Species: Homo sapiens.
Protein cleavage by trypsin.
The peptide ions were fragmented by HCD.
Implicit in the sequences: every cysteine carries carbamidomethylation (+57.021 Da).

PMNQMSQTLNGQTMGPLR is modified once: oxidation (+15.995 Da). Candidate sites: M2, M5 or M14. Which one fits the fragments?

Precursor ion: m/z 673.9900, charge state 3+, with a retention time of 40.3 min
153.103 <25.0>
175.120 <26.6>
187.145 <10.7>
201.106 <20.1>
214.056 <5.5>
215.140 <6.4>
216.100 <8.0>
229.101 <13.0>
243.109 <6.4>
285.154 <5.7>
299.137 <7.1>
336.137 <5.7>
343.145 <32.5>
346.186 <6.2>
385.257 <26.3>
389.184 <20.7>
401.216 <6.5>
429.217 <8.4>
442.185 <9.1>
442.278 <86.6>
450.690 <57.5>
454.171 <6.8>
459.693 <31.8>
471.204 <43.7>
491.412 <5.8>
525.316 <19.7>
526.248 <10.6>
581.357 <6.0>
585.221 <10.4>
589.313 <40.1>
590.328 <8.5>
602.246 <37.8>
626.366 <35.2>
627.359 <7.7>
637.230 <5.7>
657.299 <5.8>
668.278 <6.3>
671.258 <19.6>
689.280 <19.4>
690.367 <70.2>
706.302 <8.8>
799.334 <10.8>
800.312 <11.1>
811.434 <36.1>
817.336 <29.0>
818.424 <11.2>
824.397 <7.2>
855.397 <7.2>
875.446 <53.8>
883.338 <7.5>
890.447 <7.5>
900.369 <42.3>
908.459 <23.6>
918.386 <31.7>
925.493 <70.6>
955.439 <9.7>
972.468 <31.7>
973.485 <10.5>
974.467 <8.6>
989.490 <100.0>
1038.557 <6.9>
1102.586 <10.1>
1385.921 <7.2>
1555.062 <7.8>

Modified at M14: PMNQMSQTLNGQTM[Oxidation]GPLR. The assignment to M14 agrees with y6+ at 690.367, y8+ at 875.446 and y9+ at 989.490, while the assignment to M5 does not. There is a fit between y6+ at 690.367, y8+ at 875.446 and y9+ at 989.490 and M14, and none between y6+ at 690.367, y8+ at 875.446 and y9+ at 989.490 and M2.

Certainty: firm
Labelled peaks: 175.120 y1+, 385.257 y3+, 442.278 y4+, 589.313 y5+, 690.367 y6+, 818.424 y7+, 875.446 y8+, 989.490 y9+, 1102.586 y10+, 229.101 b2+, 343.145 b3+, 471.204 b4+, 602.246 b5+, 689.280 b6+, 817.336 b7+, 918.386 b8+, 525.316 y5-CH4SO+, 626.366 y6-CH4SO+, 429.217 y8-H2O++, 925.493 y9-CH4SO+, 972.468 y9-NH3+, 454.171 b4-NH3+, 585.221 b5-NH3+, 799.334 b7-H2O+, 800.312 b7-NH3+, 900.369 b8-H2O+, 201.106 a2+, 187.145 int(TL-CO), 215.140 int(TL), 216.100 int(SQ), 243.109 int(NQ)